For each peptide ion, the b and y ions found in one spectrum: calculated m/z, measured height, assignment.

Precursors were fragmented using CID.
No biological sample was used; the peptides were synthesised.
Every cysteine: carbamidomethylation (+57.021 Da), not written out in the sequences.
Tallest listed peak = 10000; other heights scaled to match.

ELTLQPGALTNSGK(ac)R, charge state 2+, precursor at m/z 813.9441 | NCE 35
1170.623, 1000 <y_11>
1042.564, 10000 <y_10>
1024.567, 200 <b_10>
945.511, 200 <y_9>
923.520, 300 <b_9>
888.490, 200 <y_8>
704.369, 800 <y_6>
692.881, 200 <y_13(2+)>
682.377, 300 <b_6>
642.357, 100 <y_12(2+)>
603.321, 300 <y_5>
585.324, 1600 <b_5>
521.786, 500 <y_10(2+)>
489.278, 200 <y_4>
457.266, 300 <b_4>
402.246, 100 <y_3>
344.182, 300 <b_3>

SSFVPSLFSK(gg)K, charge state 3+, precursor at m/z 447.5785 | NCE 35
920.520, 600 <y_7>
736.435, 200 <y_5>
718.377, 600 <b_7>
627.348, 400 <y_10(2+)>
623.351, 2000 <y_4>
605.293, 700 <b_6>
583.832, 10000 <y_9(2+)>
510.298, 1600 <y_8(2+)>
476.283, 1700 <y_3>
460.764, 4900 <y_7(2+)>
421.208, 1100 <b_4>
389.251, 700 <y_2>
368.721, 500 <y_5(2+)>
322.140, 500 <b_3>
312.179, 2100 <y_4(2+)>
175.071, 1300 <b_2>
147.113, 500 <y_1>

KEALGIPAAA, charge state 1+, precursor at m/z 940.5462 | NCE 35
851.499, 3601 <b_9>
780.461, 1400 <b_8>
709.424, 300 <b_7>
683.409, 200 <y_8>
612.372, 10000 <y_7>
499.287, 400 <y_6>
442.266, 300 <y_5>
329.182, 400 <y_4>

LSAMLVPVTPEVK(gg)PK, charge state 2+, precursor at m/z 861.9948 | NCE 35
1479.824, 200 <b_13>
1320.789, 200 <y_11>
1207.704, 1000 <y_10>
1108.636, 10000 <y_9>
1011.583, 200 <y_8>
912.515, 500 <y_7>
811.475, 800 <b_8>
805.453, 400 <y_14(2+)>
788.942, 300 <b_14(2+)>
761.937, 200 <y_13(2+)>
740.416, 200 <b_13(2+)>
726.418, 200 <y_12(2+)>
714.414, 200 <y_5>
712.406, 200 <b_7>
615.353, 2200 <b_6>
604.356, 300 <y_10(2+)>
585.372, 100 <y_4>
554.822, 200 <y_9(2+)>
516.285, 500 <b_5>
486.303, 200 <y_3>
403.201, 300 <b_4>
272.160, 200 <b_3>

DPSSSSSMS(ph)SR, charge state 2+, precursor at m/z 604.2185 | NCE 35
1033.318, 200 <b_10>
995.350, 2100 <y_9>
946.286, 1200 <b_9>
908.318, 2800 <y_8>
821.286, 5200 <y_7>
779.288, 300 <b_8>
734.254, 4199 <y_6>
648.247, 1100 <b_7>
647.222, 3799 <y_5>
561.215, 1801 <b_6>
560.190, 10000 <y_4>
546.705, 8198 <y_10(2+)>
498.179, 4800 <y_9(2+)>
474.183, 1500 <b_5>
429.149, 2400 <y_3>
411.147, 200 <y_7(2+)>
387.151, 2000 <b_4>
324.115, 1899 <y_5(2+)>
300.119, 2400 <b_3>
262.151, 1200 <y_2>
213.087, 800 <b_2>
175.119, 1801 <y_1>

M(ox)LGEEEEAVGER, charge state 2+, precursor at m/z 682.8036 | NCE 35
1217.564, 600 <y_11>
1190.488, 900 <b_11>
1104.480, 10000 <y_10>
1061.446, 200 <b_10>
1047.459, 2100 <y_9>
1004.424, 4500 <b_9>
918.416, 5601 <y_8>
905.356, 1500 <b_8>
834.319, 1400 <b_7>
789.374, 4099 <y_7>
705.276, 800 <b_6>
660.331, 3799 <y_6>
609.286, 200 <y_11(2+)>
576.233, 1600 <b_5>
552.744, 300 <y_10(2+)>
531.289, 3201 <y_5>
460.251, 2900 <y_4>
447.191, 1500 <b_4>
361.183, 6802 <y_3>
330.669, 100 <y_6(2+)>
318.148, 600 <b_3>
304.162, 400 <y_2>
261.127, 1899 <b_2>

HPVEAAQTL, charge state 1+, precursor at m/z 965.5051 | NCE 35
834.410, 10000 <b_8>
828.446, 9102 <y_8>
733.363, 8999 <b_7>
731.393, 4500 <y_7>
632.325, 2100 <y_6>
605.304, 3999 <b_6>
534.267, 1700 <b_5>
503.282, 400 <y_5>
463.230, 1200 <b_4>
432.245, 200 <y_4>
361.208, 500 <y_3>
334.187, 500 <b_3>

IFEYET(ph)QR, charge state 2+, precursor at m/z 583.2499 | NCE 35
1052.408, 1200 <y_7>
991.381, 300 <b_7>
905.340, 10000 <y_6>
776.297, 9102 <y_5>
682.308, 1200 <b_5>
613.234, 2700 <y_4>
553.266, 1899 <b_4>
526.708, 4900 <y_7(2+)>
484.192, 2800 <y_3>
453.174, 700 <y_6(2+)>
390.202, 3101 <b_3>
388.652, 100 <y_5(2+)>
303.178, 1700 <y_2>
261.160, 7202 <b_2>
175.119, 400 <y_1>

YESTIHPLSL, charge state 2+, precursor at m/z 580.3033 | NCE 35
1028.505, 300 <b_9>
996.536, 300 <y_9>
941.473, 1100 <b_8>
867.493, 10000 <y_8>
780.461, 800 <y_7>
731.336, 2200 <b_6>
679.414, 800 <y_6>
594.277, 300 <b_5>
566.330, 1899 <y_5>
514.756, 1400 <b_9(2+)>
481.193, 100 <b_4>
471.240, 200 <b_8(2+)>
429.271, 2100 <y_4>
380.145, 600 <b_3>
293.113, 4099 <b_2>
219.134, 600 <y_2>

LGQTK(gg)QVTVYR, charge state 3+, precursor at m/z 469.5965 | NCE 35
869.484, 300 <b_7>
770.416, 700 <b_6>
765.425, 400 <y_6>
647.349, 1400 <y_10(2+)>
642.357, 1000 <b_5>
637.367, 2500 <y_5>
618.838, 700 <y_9(2+)>
554.809, 1400 <y_8(2+)>
538.298, 10000 <y_4>
535.304, 200 <b_9(2+)>
504.285, 1000 <y_7(2+)>
485.769, 600 <b_8(2+)>
437.251, 2500 <y_3>
435.246, 3899 <b_7(2+)>
400.219, 1000 <b_4>
385.711, 1200 <b_6(2+)>
383.216, 800 <y_6(2+)>
338.182, 1600 <y_2>
321.682, 300 <b_5(2+)>
319.187, 500 <y_5(2+)>
299.171, 700 <b_3>
269.653, 600 <y_4(2+)>
219.129, 100 <y_3(2+)>
175.119, 100 <y_1>
171.113, 200 <b_2>